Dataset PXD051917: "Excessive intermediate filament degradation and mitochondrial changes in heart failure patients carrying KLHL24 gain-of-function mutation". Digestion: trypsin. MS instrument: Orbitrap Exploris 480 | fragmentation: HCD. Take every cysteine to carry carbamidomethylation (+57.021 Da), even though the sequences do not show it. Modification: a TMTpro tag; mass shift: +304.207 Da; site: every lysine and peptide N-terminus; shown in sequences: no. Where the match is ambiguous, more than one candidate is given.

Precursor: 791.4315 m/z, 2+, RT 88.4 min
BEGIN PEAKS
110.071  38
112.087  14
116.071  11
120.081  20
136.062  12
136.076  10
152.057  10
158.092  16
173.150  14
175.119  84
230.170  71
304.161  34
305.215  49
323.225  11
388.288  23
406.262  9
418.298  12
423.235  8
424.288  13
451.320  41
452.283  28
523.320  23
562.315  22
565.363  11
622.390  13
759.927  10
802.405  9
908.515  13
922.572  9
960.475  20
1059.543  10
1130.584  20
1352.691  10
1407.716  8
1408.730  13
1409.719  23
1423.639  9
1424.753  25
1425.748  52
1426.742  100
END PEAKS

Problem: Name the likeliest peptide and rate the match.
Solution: FAVGTAGLGAEER (99%)

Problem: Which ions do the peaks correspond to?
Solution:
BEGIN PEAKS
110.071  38 [none]
112.087  14 [R-17 immonium]
116.071  11 [none]
120.081  20 [F immonium]
136.062  12 [none]
136.076  10 [none]
152.057  10 [none]
158.092  16 [y1-17]
173.150  14 [none]
175.119  84 [y1]
230.170  71 [none]
304.161  34 [y2]
305.215  49 [whole tag]
323.225  11 [none]
388.288  23 [none]
406.262  9 [none]
418.298  12 [none]
423.235  8 [none]
424.288  13 [a1]
451.320  41 [none]
452.283  28 [b1]
523.320  23 [b2]
562.315  22 [none]
565.363  11 [none]
622.390  13 [b3]
759.927  10 [none]
802.405  9 [y8]
908.515  13 [b7]
922.572  9 [none]
960.475  20 [y10]
1059.543  10 [y11]
1130.584  20 [y12]
1352.691  10 [none]
1407.716  8 [none]
1408.730  13 [none]
1409.719  23 [none]
1423.639  9 [none]
1424.753  25 [none]
1425.748  52 [none]
1426.742  100 [none]
END PEAKS

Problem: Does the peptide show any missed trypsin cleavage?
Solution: No, none.

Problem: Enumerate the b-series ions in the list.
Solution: b1, b2, b3 and b7.

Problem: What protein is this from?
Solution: Beta-1,3-galactosyltransferase 6 (B3GALT6, Q96L58), residues 94 to 106.